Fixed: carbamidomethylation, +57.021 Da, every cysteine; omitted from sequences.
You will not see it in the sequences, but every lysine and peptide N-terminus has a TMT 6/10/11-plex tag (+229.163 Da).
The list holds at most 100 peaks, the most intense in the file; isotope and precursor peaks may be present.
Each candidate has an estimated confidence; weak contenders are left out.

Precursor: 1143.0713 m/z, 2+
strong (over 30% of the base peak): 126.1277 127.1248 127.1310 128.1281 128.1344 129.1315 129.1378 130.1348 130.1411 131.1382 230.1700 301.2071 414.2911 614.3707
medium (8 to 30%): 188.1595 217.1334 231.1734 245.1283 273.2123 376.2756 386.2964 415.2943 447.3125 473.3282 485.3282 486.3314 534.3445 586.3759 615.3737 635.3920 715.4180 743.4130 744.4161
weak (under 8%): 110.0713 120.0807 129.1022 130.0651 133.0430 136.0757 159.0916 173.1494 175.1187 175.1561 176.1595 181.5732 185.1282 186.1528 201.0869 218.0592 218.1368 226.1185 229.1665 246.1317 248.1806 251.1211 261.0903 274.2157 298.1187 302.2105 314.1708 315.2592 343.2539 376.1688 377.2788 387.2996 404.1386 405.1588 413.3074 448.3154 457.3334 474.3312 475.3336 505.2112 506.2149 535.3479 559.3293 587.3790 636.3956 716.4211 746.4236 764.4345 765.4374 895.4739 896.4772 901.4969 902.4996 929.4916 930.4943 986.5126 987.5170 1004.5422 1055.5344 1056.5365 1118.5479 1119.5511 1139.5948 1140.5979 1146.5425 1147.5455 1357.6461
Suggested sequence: ALAEEWGCPFMETSAK
Estimated confidence: 0.99
Lower-ranked matches: none close
Theoretical neutral mass: 2284.1274 Da
Precursor mass error: +0.3 ppm
Share of listed intensity explained: 92%
Protein match: Ras-related protein Rap-2a (Rap2a, Q80ZJ1)
Position in protein: 133-148
Organism: Mus musculus
Observed mass: 2284.128 Da
Order not shown by the fragments: P9-F10
What each peak is:
376.2756 y1
447.3125 y2
534.3445 y3
635.3920 y4
764.4345 y5
895.4739 y6
1139.5948 y8
301.2071 b1
414.2911 b2
485.3282 b3
614.3707 b4
743.4130 b5
929.4916 b6
986.5126 b7
1146.5425 b8
746.4236 y5-H2O
273.2123 a1
386.2964 a2
457.3334 a3
586.3759 a4
715.4180 a5
901.4969 a6
1118.5479 a8
185.1282 LA internal
201.0869 AE internal
217.1334 PF-CO internal
218.0592 GC internal
245.1283 PF internal
261.0903 ME internal
314.1708 LAE internal
376.1688 PFM internal
404.1386 WGC internal
405.1588 CPF internal
505.2112 PFME internal
120.0807 immonium F
133.0430 immonium C(cam)
159.0916 immonium W
230.1700 whole tag
126.1277 tag reporter
127.1248 tag reporter
127.1310 tag reporter
128.1281 tag reporter
128.1344 tag reporter
129.1315 tag reporter
129.1378 tag reporter
130.1348 tag reporter
130.1411 tag reporter
131.1382 tag reporter
218.1368 PF-CO internal isotope
231.1734 whole tag isotope
246.1317 PF internal isotope
274.2157 a1 isotope
302.2105 b1 isotope
377.2788 y1 isotope
387.2996 a2 isotope
415.2943 b2 isotope
448.3154 y2 isotope
486.3314 b3 isotope
506.2149 PFME internal isotope
535.3479 y3 isotope
587.3790 a4 isotope
615.3737 b4 isotope
636.3956 y4 isotope
716.4211 a5 isotope
744.4161 b5 isotope
765.4374 y5 isotope
896.4772 y6 isotope
902.4996 a6 isotope
930.4943 b6 isotope
987.5170 b7 isotope
1119.5511 a8 isotope
1140.5979 y8 isotope
1147.5455 b8 isotope

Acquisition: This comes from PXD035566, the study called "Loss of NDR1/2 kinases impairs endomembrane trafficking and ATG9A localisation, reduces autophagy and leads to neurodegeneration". The biological material was derived from Mus musculus. Sample details: strain: C57BL/6J background; material: hippocampus; time: postnatal day 20; extract: total proteome (phospho-enrichment flow-through), high-pH reversed-phase fraction; tmt mix: 5 control and 5 Ndr1/2 double knockout hippocampi; fraction: high-pH fraction 4. Enzyme used for proteolysis: trypsin. Instrument used: Orbitrap Eclipse. Fragmentation used: HCD.